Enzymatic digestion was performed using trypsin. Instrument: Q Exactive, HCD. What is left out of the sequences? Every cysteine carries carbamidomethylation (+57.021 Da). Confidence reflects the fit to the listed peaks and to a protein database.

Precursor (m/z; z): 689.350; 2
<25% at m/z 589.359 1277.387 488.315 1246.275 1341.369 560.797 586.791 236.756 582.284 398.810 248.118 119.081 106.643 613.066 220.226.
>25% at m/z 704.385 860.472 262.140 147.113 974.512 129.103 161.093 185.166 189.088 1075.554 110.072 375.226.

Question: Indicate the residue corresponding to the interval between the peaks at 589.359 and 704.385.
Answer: The step is 115.026; aspartate (D) has residue mass 115.027 and matches it.

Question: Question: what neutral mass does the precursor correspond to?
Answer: Neutral mass = 2 × (m/z − 1.00728) = 1376.685 Da.

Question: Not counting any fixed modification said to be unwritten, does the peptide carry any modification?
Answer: No reportable modification.

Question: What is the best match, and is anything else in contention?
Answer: TSNTNGVDTILDK
ID confidence: firm, 99%

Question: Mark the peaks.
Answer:
m/z 704.385: y6
m/z 860.472: y8
m/z 262.140: y2
m/z 147.113: y1
m/z 974.512: y9
m/z 129.103: y1-H2O
m/z 161.093: a2
m/z 189.088: b2
m/z 1075.554: y10
m/z 375.226: y3
m/z 589.359: y5
m/z 488.315: y4
m/z 586.791: y11-NH3 2+

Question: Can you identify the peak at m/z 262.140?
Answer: The ion y2 accounts for m/z 262.140: the last 2 residues (DK), charge 1+.

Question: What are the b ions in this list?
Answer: b2.

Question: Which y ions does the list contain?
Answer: y1, y2, y3, y4, y5, y6, y8, y9 and y10.